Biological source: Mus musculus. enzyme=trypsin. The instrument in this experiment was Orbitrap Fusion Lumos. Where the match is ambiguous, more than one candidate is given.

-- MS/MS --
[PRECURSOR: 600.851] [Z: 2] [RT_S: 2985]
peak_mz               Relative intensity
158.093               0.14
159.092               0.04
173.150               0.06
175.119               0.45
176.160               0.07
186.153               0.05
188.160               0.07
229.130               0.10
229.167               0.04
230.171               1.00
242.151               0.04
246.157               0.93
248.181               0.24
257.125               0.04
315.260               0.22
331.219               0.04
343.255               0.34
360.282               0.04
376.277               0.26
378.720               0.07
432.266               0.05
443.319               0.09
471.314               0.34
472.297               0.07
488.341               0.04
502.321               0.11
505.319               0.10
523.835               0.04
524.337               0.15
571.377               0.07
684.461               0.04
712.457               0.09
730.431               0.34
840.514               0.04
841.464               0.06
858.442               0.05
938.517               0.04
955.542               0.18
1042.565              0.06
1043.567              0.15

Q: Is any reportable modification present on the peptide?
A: Yes, record a TMT 6/10/11-plex tag on the N-terminus.

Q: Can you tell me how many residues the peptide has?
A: It has 8 residues.

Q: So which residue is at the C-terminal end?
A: Arginine, symbol R.

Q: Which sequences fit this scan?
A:
* [TMT6plex]-LQQIQDAR (secure)

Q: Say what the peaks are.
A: 175.119 (y1); 246.157 (y2); 858.442 (y7); 343.255 (b1); 471.314 (b2); 712.457 (b4); 840.514 (b5); 955.542 (b6); 158.093 (y1-NH3); 229.130 (y2-NH3); 938.517 (b6-NH3); 315.260 (a1); 443.319 (a2); 571.377 (a3); 684.461 (a4); 242.151 (internal QI); 257.125 (internal QQ); 230.171 (intact tag)

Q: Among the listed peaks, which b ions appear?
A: b1, b2, b4, b5 and b6.

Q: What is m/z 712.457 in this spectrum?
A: m/z 712.457: b4, the first 4 residues (LQQI), charge 1+.

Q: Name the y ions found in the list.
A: y1, y2 and y7.